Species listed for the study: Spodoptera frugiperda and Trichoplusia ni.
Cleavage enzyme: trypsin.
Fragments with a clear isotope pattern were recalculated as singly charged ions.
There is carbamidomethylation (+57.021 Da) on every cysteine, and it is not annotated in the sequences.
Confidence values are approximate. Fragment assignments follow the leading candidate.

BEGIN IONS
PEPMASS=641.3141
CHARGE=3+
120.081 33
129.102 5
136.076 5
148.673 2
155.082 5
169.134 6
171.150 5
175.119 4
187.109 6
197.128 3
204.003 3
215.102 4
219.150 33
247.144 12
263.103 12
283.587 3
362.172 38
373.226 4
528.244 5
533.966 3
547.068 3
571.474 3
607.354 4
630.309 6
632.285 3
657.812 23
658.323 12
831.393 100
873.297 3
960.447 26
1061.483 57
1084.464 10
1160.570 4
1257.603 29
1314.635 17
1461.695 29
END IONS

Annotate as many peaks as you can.
175.119,y1+
831.393,y6+
960.447,y7+
1061.483,y8+
1160.570,y9+
1257.603,y10+
1314.635,y11+
657.812,y11++
1461.695,y12+
247.144,b2+
362.172,b3+
219.150,a2+
155.082,int. GP
169.134,int. PV-CO
187.109,int. DV-CO
197.128,int. PV
215.102,int. DV
263.103,int. FD
120.081,Imm-F
136.076,Imm-Y

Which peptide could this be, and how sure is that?
VFDVFGPVTEPHYCVR - 99%

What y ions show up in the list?
y1, y6, y7, y8, y9, y10, y11 and y12.

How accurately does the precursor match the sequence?
Expected m/z 641.3137; deviation +0.6 ppm.

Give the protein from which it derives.
H/ACA ribonucleoprotein complex non-core subunit NAF1 (LOC118272235, A0A2H1WCT7, Spodoptera frugiperda), residues 212 to 227; the same sequence is also encoded elsewhere (other genes: 1).

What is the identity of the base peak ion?
The peak at m/z 831.393 is assigned to y6+, which represents the last 6 residues (PHYCVR), charge 1+.